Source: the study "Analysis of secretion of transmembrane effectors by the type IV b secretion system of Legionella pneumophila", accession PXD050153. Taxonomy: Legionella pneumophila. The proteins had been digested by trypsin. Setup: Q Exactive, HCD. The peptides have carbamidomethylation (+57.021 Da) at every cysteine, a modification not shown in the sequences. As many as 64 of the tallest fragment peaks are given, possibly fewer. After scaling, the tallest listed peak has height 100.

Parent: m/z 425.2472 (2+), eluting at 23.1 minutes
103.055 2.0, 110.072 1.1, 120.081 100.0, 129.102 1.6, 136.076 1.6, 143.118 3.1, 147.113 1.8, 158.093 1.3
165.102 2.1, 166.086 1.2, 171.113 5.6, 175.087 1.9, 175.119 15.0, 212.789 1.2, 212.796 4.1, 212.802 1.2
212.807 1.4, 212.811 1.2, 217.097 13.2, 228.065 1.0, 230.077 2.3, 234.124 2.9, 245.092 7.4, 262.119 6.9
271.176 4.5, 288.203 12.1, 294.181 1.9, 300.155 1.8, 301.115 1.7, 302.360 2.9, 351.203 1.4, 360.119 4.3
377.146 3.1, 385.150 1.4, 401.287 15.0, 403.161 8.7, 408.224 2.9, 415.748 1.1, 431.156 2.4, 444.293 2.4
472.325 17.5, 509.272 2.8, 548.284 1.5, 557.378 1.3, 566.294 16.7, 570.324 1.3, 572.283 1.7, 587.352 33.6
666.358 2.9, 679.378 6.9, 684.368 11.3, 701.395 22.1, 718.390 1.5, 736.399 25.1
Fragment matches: 147.113 y1 +K | 294.181 y2 +F | 351.203 y3 +G | 408.224 y4 +G | 509.272 y5 +T | 566.294 y6 +G | 679.378 y7 +I | 736.399 y8 +G | 171.113 b2 +IG | 129.102 y1-H2O | 548.284 y6-H2O | 718.390 y8-H2O | 143.118 a2 | 262.119 internal GGF | 120.081 imm. F
Proposed peptides: {"IGIGTGGFK": "confident, 99%"}
Modifications: none
Molecular formula: C39H64N10O11
Intensity explained: 46%
Observed mass: 848.480 Da
Termini: one end was not made by the enzyme